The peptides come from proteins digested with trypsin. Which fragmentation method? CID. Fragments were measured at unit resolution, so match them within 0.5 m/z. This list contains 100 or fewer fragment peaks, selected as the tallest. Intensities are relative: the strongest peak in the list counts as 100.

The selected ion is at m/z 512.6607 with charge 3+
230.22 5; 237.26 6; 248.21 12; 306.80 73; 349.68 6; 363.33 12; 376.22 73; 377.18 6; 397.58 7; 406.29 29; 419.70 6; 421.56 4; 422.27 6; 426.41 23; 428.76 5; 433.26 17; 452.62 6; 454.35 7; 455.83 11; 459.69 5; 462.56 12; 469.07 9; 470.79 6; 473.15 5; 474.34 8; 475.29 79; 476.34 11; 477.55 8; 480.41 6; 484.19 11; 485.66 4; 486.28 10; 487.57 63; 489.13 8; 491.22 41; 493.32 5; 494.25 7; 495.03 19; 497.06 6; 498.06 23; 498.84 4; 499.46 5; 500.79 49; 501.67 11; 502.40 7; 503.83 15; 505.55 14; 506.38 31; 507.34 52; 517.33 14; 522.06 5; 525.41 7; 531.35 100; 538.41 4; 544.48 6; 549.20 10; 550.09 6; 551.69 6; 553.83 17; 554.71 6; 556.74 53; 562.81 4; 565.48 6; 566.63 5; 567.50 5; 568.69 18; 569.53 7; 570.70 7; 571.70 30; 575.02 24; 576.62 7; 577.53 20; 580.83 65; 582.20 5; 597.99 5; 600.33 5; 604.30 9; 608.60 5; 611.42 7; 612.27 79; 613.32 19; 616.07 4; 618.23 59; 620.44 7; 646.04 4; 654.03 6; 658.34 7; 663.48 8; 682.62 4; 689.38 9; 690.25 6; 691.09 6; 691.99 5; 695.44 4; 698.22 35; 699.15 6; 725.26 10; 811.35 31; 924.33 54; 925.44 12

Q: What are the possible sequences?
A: [TMT6plex]-VSAPNLLHVK[TMT6plex] (very high)

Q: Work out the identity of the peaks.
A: 376.22 [y1 +K[TMT6plex]], 475.29 [y2 +V], 612.27 [y3 +H], 306.80 [y3²⁺], 725.26 [y4 +L], 363.33 [y4²⁺], 604.30 [y9²⁺], 698.22 [b5], 811.35 [b6 +L], 406.29 [b6²⁺], 924.33 [b7 +L], 462.56 [b7²⁺], 531.35 [b8²⁺ +H], 580.83 [b9²⁺ +V], 377.18 [y1 iso1], 476.34 [y2 iso1], 613.32 [y3 iso1], 699.15 [b5 iso1], 925.44 [b7 iso1]

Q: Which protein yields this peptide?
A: Ribosome quality control complex subunit NEMF (Nemf, Q8CCP0), residues 1053 to 1062.